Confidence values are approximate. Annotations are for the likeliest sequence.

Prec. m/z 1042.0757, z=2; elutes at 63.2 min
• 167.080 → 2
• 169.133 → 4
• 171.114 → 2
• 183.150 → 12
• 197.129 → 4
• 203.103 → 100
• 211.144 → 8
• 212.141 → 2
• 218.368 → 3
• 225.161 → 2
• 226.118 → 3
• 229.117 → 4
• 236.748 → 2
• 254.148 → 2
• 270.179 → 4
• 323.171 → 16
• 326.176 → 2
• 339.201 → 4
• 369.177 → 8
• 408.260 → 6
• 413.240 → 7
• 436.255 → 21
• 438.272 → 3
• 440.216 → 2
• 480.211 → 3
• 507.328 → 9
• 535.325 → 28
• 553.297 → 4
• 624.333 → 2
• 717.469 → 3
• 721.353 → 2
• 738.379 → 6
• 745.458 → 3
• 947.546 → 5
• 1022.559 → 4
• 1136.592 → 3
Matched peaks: 169.133 PV-CO internal, 171.114 b2, 183.150 PL-CO internal, 197.129 PV internal, 203.103 y2, 211.144 PL internal, 226.118 PQ internal, 229.117 VE internal, 254.148 PVG internal, 270.179 b3, 323.171 PPQ internal, 339.201 PQL internal, 369.177 PVGD internal, 413.240 y4, 436.255 PPQL internal, 438.272 PQLV internal, 440.216 PVGDA internal, 535.325 PPQLV internal, 553.297 PVGDAL internal, 947.546 y9, 1022.559 b11, 1136.592 b12
Putative IDs:
#1 GLVEPVGDALANPPQLVPLPS	leaning

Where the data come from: The sample: material: conidial surface peptides (trypsin shaving); medium: potato dextrose agar. The enzyme used for digestion was trypsin. Measurements were performed with Q Exactive HF as the instrument.